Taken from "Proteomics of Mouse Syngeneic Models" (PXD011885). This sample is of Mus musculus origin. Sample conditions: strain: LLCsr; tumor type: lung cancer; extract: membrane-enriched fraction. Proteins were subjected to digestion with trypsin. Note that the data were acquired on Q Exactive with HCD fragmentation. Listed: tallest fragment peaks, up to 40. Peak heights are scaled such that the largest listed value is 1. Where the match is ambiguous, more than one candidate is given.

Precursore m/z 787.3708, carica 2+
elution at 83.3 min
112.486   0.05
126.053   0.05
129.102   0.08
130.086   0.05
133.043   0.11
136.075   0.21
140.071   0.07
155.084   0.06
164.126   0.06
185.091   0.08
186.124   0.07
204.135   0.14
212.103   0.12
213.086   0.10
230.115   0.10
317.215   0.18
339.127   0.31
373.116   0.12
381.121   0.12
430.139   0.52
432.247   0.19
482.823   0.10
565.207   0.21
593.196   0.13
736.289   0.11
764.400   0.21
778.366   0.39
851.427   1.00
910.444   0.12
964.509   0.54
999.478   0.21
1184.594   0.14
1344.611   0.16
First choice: QTC[+57.0215]GYISGQFDLGK
Match probability: 99%
PTMs: carbamidomethylation on C3 | Precursor mass error: +1.8 ppm | Explained intensity: 76% | Bonds covered: 8 of 13 | Source protein: LHFPL tetraspan subfamily member 6 protein (Lhfpl6, Q8BM86) | Protein positions: 150-163
Assigned peaks:
112.486   0.05 "unassigned"
126.053   0.05 "unassigned"
129.102   0.08 "y1-H2O"
130.086   0.05 "y1-NH3"
133.043   0.11 "immonium C(cam)"
136.075   0.21 "immonium Y"
140.071   0.07 "unassigned"
155.084   0.06 "unassigned"
164.126   0.06 "unassigned"
185.091   0.08 "unassigned"
186.124   0.07 "y2-H2O"
204.135   0.14 "y2"
212.103   0.12 "b2-H2O"
213.086   0.10 "b2-NH3"
230.115   0.10 "b2"
317.215   0.18 "y3"
339.127   0.31 "unassigned"
373.116   0.12 "b3-NH3"
381.121   0.12 "internal C[+57.0215]GY"
430.139   0.52 "b4-NH3"
432.247   0.19 "y4"
482.823   0.10 "unassigned"
565.207   0.21 "unassigned"
593.196   0.13 "b5-NH3"
736.289   0.11 "unassigned"
764.400   0.21 "y7"
778.366   0.39 "parent-H2O 2+"
851.427   1.00 "y8"
910.444   0.12 "unassigned"
964.509   0.54 "y9"
999.478   0.21 "unassigned"
1184.594   0.14 "y11"
1344.611   0.16 "y12"